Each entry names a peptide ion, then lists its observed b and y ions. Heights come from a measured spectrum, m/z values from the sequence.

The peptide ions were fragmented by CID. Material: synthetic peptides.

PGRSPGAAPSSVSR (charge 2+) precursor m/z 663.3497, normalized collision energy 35
#1 m/z 262.15 (I=0.02) <y2>
#2 m/z 311.18 (I=0.27) <b3>
#3 m/z 312.17 (I=0.05) <b7^2>
#4 m/z 347.69 (I=0.02) <b8^2>
#5 m/z 352.19 (I=0.01) <y7^2>
#6 m/z 361.22 (I=0.02) <y3>
#7 m/z 387.71 (I=0.01) <y8^2>
#8 m/z 396.21 (I=0.03) <b9^2>
#9 m/z 398.21 (I=0.16) <b4>
#10 m/z 416.22 (I=0.01) <y9^2>
#11 m/z 439.73 (I=0.01) <b10^2>
#12 m/z 448.25 (I=0.04) <y4>
#13 m/z 464.75 (I=0.02) <y10^2>
#14 m/z 483.24 (I=0.07) <b11^2>
#15 m/z 495.27 (I=0.02) <b5>
#16 m/z 508.26 (I=0.01) <y11^2>
#17 m/z 532.78 (I=0.01) <b12^2>
#18 m/z 535.28 (I=0.02) <y5>
#19 m/z 552.29 (I=0.03) <b6>
#20 m/z 576.29 (I=0.04) <b13^2>
#21 m/z 586.31 (I=0.10) <y12^2>
#22 m/z 614.82 (I=0.12) <y13^2>
#23 m/z 623.33 (I=0.12) <b7>
#24 m/z 632.34 (I=0.35) <y6>
#25 m/z 694.36 (I=0.34) <b8>
#26 m/z 703.37 (I=0.15) <y7>
#27 m/z 774.41 (I=0.06) <y8>
#28 m/z 791.42 (I=0.02) <b9>
#29 m/z 831.43 (I=0.09) <y9>
#30 m/z 878.45 (I=0.03) <b10>
#31 m/z 928.48 (I=1.00) <y10>
#32 m/z 965.48 (I=0.05) <b11>
#33 m/z 1015.52 (I=0.79) <y11>
#34 m/z 1064.55 (I=0.11) <b12>
#35 m/z 1151.58 (I=0.12) <b13>
#36 m/z 1171.62 (I=0.01) <y12>

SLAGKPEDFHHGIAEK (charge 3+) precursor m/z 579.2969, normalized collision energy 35
#1 m/z 174.10 (I=0.01) <y3^2>
#2 m/z 201.12 (I=0.07) <b2>
#3 m/z 229.14 (I=0.01) <b5^2>
#4 m/z 259.15 (I=0.01) <y5^2>
#5 m/z 272.16 (I=0.03) <b3>
#6 m/z 276.16 (I=0.01) <y2>
#7 m/z 327.68 (I=0.04) <y6^2>
#8 m/z 329.18 (I=0.02) <b4>
#9 m/z 342.19 (I=0.01) <b7^2>
#10 m/z 347.19 (I=0.03) <y3>
#11 m/z 396.21 (I=0.06) <y7^2>
#12 m/z 457.28 (I=0.03) <b5>
#13 m/z 460.28 (I=0.03) <y4>
#14 m/z 469.75 (I=0.44) <y8^2>
#15 m/z 473.24 (I=0.01) <b9^2>
#16 m/z 517.30 (I=0.12) <y5>
#17 m/z 527.26 (I=0.12) <y9^2>
#18 m/z 541.77 (I=0.05) <b10^2>
#19 m/z 554.33 (I=0.01) <b6>
#20 m/z 610.30 (I=0.06) <b11^2>
#21 m/z 638.81 (I=0.03) <b12^2>
#22 m/z 640.31 (I=0.47) <y11^2>
#23 m/z 654.36 (I=0.24) <y6>
#24 m/z 683.37 (I=0.03) <b7>
#25 m/z 695.35 (I=0.06) <b13^2>
#26 m/z 704.35 (I=0.08) <y12^2>
#27 m/z 730.87 (I=0.04) <b14^2>
#28 m/z 732.87 (I=0.28) <y13^2>
#29 m/z 768.38 (I=1.00) <y14^2>
#30 m/z 791.42 (I=0.02) <y7>
#31 m/z 795.39 (I=0.27) <b15^2>
#32 m/z 798.40 (I=0.36) <b8>
#33 m/z 824.93 (I=0.01) <y15^2>
#34 m/z 938.48 (I=0.02) <y8>
#35 m/z 945.47 (I=0.04) <b9>
#36 m/z 1053.51 (I=0.01) <y9>
#37 m/z 1082.53 (I=0.03) <b10>
#38 m/z 1182.55 (I=0.01) <y10>
#39 m/z 1219.59 (I=0.01) <b11>
#40 m/z 1279.61 (I=0.03) <y11>
#41 m/z 1389.69 (I=0.01) <b13>
#42 m/z 1407.70 (I=0.01) <y12>

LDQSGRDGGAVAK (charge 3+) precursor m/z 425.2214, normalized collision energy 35
#1 m/z 147.11 (I=0.01) <y1>
#2 m/z 159.11 (I=0.01) <y3^2>
#3 m/z 194.63 (I=0.01) <y4^2>
#4 m/z 218.15 (I=0.01) <y2>
#5 m/z 223.14 (I=0.01) <y5^2>
#6 m/z 229.12 (I=0.24) <b2>
#7 m/z 251.65 (I=0.01) <y6^2>
#8 m/z 309.17 (I=0.01) <y7^2>
#9 m/z 317.22 (I=0.01) <y3>
#10 m/z 329.17 (I=0.02) <b6^2>
#11 m/z 357.18 (I=0.05) <b3>
#12 m/z 386.68 (I=0.01) <b7^2>
#13 m/z 387.22 (I=0.03) <y8^2>
#14 m/z 388.26 (I=0.01) <y4>
#15 m/z 415.19 (I=0.01) <b8^2>
#16 m/z 415.73 (I=0.22) <y9^2>
#17 m/z 444.21 (I=0.02) <b4>
#18 m/z 445.28 (I=0.02) <y5>
#19 m/z 459.24 (I=0.32) <y10^2>
#20 m/z 479.22 (I=0.01) <b10^2>
#21 m/z 501.23 (I=0.01) <b5>
#22 m/z 502.30 (I=0.03) <y6>
#23 m/z 523.27 (I=1.00) <y11^2>
#24 m/z 564.28 (I=0.05) <b12^2>
#25 m/z 580.79 (I=0.89) <y12^2>
#26 m/z 617.33 (I=0.02) <y7>
#27 m/z 657.33 (I=0.01) <b6>
#28 m/z 772.36 (I=0.01) <b7>
#29 m/z 773.43 (I=0.01) <y8>
#30 m/z 829.38 (I=0.01) <b8>
#31 m/z 830.45 (I=0.01) <y9>
#32 m/z 886.40 (I=0.01) <b9>
#33 m/z 917.48 (I=0.01) <y10>
#34 m/z 957.44 (I=0.01) <b10>
#35 m/z 1056.51 (I=0.01) <b11>

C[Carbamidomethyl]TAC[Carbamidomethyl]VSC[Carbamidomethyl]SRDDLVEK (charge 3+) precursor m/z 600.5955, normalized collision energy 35
#1 m/z 188.12 (I=0.01) <y3^2>
#2 m/z 262.09 (I=0.05) <b2>
#3 m/z 276.16 (I=0.02) <y2>
#4 m/z 302.17 (I=0.01) <y5^2>
#5 m/z 333.12 (I=0.03) <b3>
#6 m/z 375.22 (I=0.01) <y3>
#7 m/z 437.74 (I=0.01) <y7^2>
#8 m/z 481.25 (I=0.01) <y8^2>
#9 m/z 488.31 (I=0.04) <y4>
#10 m/z 493.15 (I=0.01) <b4>
#11 m/z 541.71 (I=0.01) <b9^2>
#12 m/z 561.27 (I=0.04) <y9^2>
#13 m/z 592.22 (I=0.01) <b5>
#14 m/z 603.33 (I=0.01) <y5>
#15 m/z 604.78 (I=0.04) <y10^2>
#16 m/z 654.32 (I=0.24) <y11^2>
#17 m/z 656.74 (I=0.03) <b11^2>
#18 m/z 679.25 (I=0.01) <b6>
#19 m/z 713.28 (I=0.01) <b12^2>
#20 m/z 718.36 (I=0.01) <y6>
#21 m/z 734.33 (I=0.44) <y12^2>
#22 m/z 762.82 (I=0.01) <b13^2>
#23 m/z 769.85 (I=1.00) <y13^2>
#24 m/z 820.37 (I=0.12) <y14^2>
#25 m/z 827.34 (I=0.02) <b14^2>
#26 m/z 839.28 (I=0.01) <b7>
#27 m/z 874.46 (I=0.01) <y7>
#28 m/z 926.32 (I=0.01) <b8>
#29 m/z 961.49 (I=0.01) <y8>
#30 m/z 1082.42 (I=0.01) <b9>
#31 m/z 1121.53 (I=0.01) <y9>
#32 m/z 1208.56 (I=0.01) <y10>
#33 m/z 1307.63 (I=0.01) <y11>
#34 m/z 1312.47 (I=0.01) <b11>
#35 m/z 1425.56 (I=0.01) <b12>

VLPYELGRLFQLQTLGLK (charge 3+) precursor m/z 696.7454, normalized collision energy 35
#1 m/z 213.16 (I=0.03) <b2>
#2 m/z 260.20 (I=0.01) <y2>
#3 m/z 310.21 (I=0.01) <b3>
#4 m/z 317.22 (I=0.03) <y3>
#5 m/z 330.21 (I=0.01) <y6^2>
#6 m/z 386.75 (I=0.01) <y7^2>
#7 m/z 430.30 (I=0.02) <y4>
#8 m/z 450.78 (I=0.01) <y8^2>
#9 m/z 464.77 (I=0.02) <b8^2>
#10 m/z 473.28 (I=0.01) <b4>
#11 m/z 521.31 (I=0.03) <b9^2>
#12 m/z 524.31 (I=0.02) <y9^2>
#13 m/z 531.35 (I=0.03) <y5>
#14 m/z 580.86 (I=0.02) <y10^2>
#15 m/z 594.84 (I=0.04) <b10^2>
#16 m/z 602.32 (I=0.01) <b5>
#17 m/z 658.87 (I=0.15) <b11^2>
#18 m/z 658.91 (I=0.15) <y11^2>
#19 m/z 659.41 (I=0.15) <y6>
#20 m/z 687.42 (I=0.07) <y12^2>
#21 m/z 715.40 (I=0.07) <b6>
#22 m/z 715.41 (I=0.07) <b12^2>
#23 m/z 743.96 (I=0.04) <y13^2>
#24 m/z 772.42 (I=0.05) <b7>
#25 m/z 772.49 (I=0.05) <y7>
#26 m/z 779.44 (I=0.05) <b13^2>
#27 m/z 808.48 (I=0.05) <y14^2>
#28 m/z 829.97 (I=0.02) <b14^2>
#29 m/z 886.51 (I=0.03) <b15^2>
#30 m/z 890.01 (I=0.03) <y15^2>
#31 m/z 900.55 (I=0.04) <y8>
#32 m/z 915.02 (I=0.04) <b16^2>
#33 m/z 928.53 (I=0.01) <b8>
#34 m/z 938.54 (I=1.00) <y16^2>
#35 m/z 971.56 (I=0.02) <b17^2>
#36 m/z 995.08 (I=0.01) <y17^2>
#37 m/z 1041.61 (I=0.02) <b9>
#38 m/z 1047.62 (I=0.01) <y9>
#39 m/z 1160.70 (I=0.01) <y10>
#40 m/z 1188.68 (I=0.01) <b10>
#41 m/z 1316.74 (I=0.01) <b11>
#42 m/z 1316.80 (I=0.01) <y11>
#43 m/z 1429.82 (I=0.01) <b12>

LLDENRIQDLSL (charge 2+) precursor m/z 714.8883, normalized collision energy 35
#1 m/z 219.13 (I=0.14) <y2>
#2 m/z 227.18 (I=0.04) <b2>
#3 m/z 332.22 (I=0.03) <y3>
#4 m/z 342.20 (I=0.05) <b3>
#5 m/z 371.20 (I=0.01) <b6^2>
#6 m/z 447.24 (I=0.08) <y4>
#7 m/z 471.24 (I=0.03) <b4>
#8 m/z 491.77 (I=0.03) <b8^2>
#9 m/z 549.28 (I=0.66) <b9^2>
#10 m/z 575.30 (I=0.23) <y5>
#11 m/z 585.29 (I=0.06) <b5>
#12 m/z 601.80 (I=0.02) <y10^2>
#13 m/z 605.82 (I=0.73) <b10^2>
#14 m/z 649.34 (I=1.00) <b11^2>
#15 m/z 658.35 (I=0.05) <y11^2>
#16 m/z 688.39 (I=0.08) <y6>
#17 m/z 741.39 (I=0.11) <b6>
#18 m/z 844.49 (I=0.03) <y7>
#19 m/z 854.47 (I=0.34) <b7>
#20 m/z 958.53 (I=0.06) <y8>
#21 m/z 982.53 (I=0.45) <b8>
#22 m/z 1087.57 (I=0.04) <y9>
#23 m/z 1097.56 (I=0.21) <b9>
#24 m/z 1202.60 (I=0.12) <y10>
#25 m/z 1210.64 (I=0.39) <b10>
#26 m/z 1297.67 (I=0.02) <b11>
#27 m/z 1315.69 (I=0.01) <y11>

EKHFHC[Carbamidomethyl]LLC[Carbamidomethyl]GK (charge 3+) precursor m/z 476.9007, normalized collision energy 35
#1 m/z 147.11 (I=0.01) <y1>
#2 m/z 204.13 (I=0.01) <y2>
#3 m/z 239.13 (I=0.01) <y4^2>
#4 m/z 258.14 (I=0.02) <b2>
#5 m/z 340.17 (I=0.01) <b5^2>
#6 m/z 364.16 (I=0.02) <y3>
#7 m/z 375.69 (I=0.06) <y6^2>
#8 m/z 395.20 (I=0.01) <b3>
#9 m/z 420.18 (I=0.01) <b6^2>
#10 m/z 444.21 (I=0.05) <y7^2>
#11 m/z 477.25 (I=0.01) <y4>
#12 m/z 517.75 (I=0.11) <y8^2>
#13 m/z 542.27 (I=0.01) <b4>
#14 m/z 586.28 (I=1.00) <y9^2>
#15 m/z 590.33 (I=0.03) <y5>
#16 m/z 613.28 (I=0.01) <b9^2>
#17 m/z 641.79 (I=0.04) <b10^2>
#18 m/z 679.33 (I=0.01) <b5>
#19 m/z 750.36 (I=0.04) <y6>
#20 m/z 839.36 (I=0.01) <b6>
#21 m/z 887.42 (I=0.02) <y7>
#22 m/z 1034.49 (I=0.01) <y8>
#23 m/z 1065.53 (I=0.01) <b8>

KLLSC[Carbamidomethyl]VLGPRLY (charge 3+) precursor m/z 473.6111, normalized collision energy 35
#1 m/z 178.14 (I=0.01) <b3^2>
#2 m/z 182.08 (I=0.04) <y1>
#3 m/z 226.14 (I=0.01) <y3^2>
#4 m/z 242.19 (I=0.01) <b2>
#5 m/z 274.66 (I=0.13) <y4^2>
#6 m/z 295.17 (I=0.01) <y2>
#7 m/z 301.67 (I=0.01) <b5^2>
#8 m/z 303.17 (I=0.20) <y5^2>
#9 m/z 351.20 (I=0.21) <b6^2>
#10 m/z 355.27 (I=0.05) <b3>
#11 m/z 359.72 (I=0.01) <y6^2>
#12 m/z 409.25 (I=0.02) <y7^2>
#13 m/z 436.26 (I=0.38) <b8^2>
#14 m/z 442.30 (I=0.01) <b4>
#15 m/z 451.27 (I=0.02) <y3>
#16 m/z 484.78 (I=0.01) <b9^2>
#17 m/z 489.27 (I=0.01) <y8^2>
#18 m/z 532.78 (I=0.01) <y9^2>
#19 m/z 548.32 (I=0.72) <y4>
#20 m/z 562.83 (I=0.02) <b10^2>
#21 m/z 589.32 (I=0.01) <y10^2>
#22 m/z 602.33 (I=0.15) <b5>
#23 m/z 605.34 (I=1.00) <y5>
#24 m/z 619.38 (I=0.11) <b11^2>
#25 m/z 701.40 (I=0.53) <b6>
#26 m/z 718.42 (I=0.29) <y6>
#27 m/z 814.49 (I=0.08) <b7>
#28 m/z 817.49 (I=0.01) <y7>
#29 m/z 871.51 (I=0.04) <b8>
#30 m/z 977.52 (I=0.01) <y8>
#31 m/z 1064.56 (I=0.01) <y9>

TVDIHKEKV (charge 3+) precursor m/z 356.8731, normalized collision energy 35
#1 m/z 118.09 (I=0.01) <y1>
#2 m/z 188.12 (I=0.01) <y3^2>
#3 m/z 201.12 (I=0.28) <b2>
#4 m/z 246.18 (I=0.01) <y2>
#5 m/z 252.16 (I=0.03) <y4^2>
#6 m/z 283.65 (I=0.01) <b5^2>
#7 m/z 316.15 (I=0.06) <b3>
#8 m/z 320.69 (I=0.13) <y5^2>
#9 m/z 347.70 (I=0.01) <b6^2>
#10 m/z 375.22 (I=0.02) <y3>
#11 m/z 377.23 (I=0.44) <y6^2>
#12 m/z 412.22 (I=0.01) <b7^2>
#13 m/z 429.23 (I=0.01) <b4>
#14 m/z 434.75 (I=1.00) <y7^2>
#15 m/z 476.27 (I=0.15) <b8^2>
#16 m/z 484.28 (I=0.63) <y8^2>
#17 m/z 503.32 (I=0.06) <y4>
#18 m/z 566.29 (I=0.01) <b5>
#19 m/z 640.38 (I=0.04) <y5>
#20 m/z 694.39 (I=0.01) <b6>
#21 m/z 753.46 (I=0.01) <y6>
#22 m/z 823.43 (I=0.01) <b7>
#23 m/z 868.49 (I=0.01) <y7>